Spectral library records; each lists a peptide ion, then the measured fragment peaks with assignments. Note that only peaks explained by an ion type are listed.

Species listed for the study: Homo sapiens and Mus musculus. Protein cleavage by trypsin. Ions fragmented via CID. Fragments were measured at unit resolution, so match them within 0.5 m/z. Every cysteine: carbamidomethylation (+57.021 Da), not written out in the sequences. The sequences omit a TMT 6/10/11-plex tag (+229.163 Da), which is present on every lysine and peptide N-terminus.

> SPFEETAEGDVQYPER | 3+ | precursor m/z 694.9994
ion 401.1: 0.553 = y3+
ion 402.1: 0.174 = y3+ iso1
ion 460.6: 0.051 = b6++
ion 560.5: 0.200 = b8++
ion 564.1: 0.389 = y4+
ion 565.1: 0.191 = y4+ iso1
ion 589.3: 0.166 = b9++
ion 646.8: 0.096 = b10++
ion 760.2: 0.061 = b12++
ion 791.3: 0.070 = y6+
ion 819.3: 0.101 = b5+
ion 820.4: 0.049 = b5+ iso1
ion 842.1: 1.000 = b13++
ion 906.2: 0.062 = y7+
ion 963.3: 0.139 = y8+
ion 991.4: 0.099 = b7+
ion 992.2: 0.058 = b7+ iso1
ion 1092.3: 0.050 = y9+
Estimated confidence: almost certain, 99%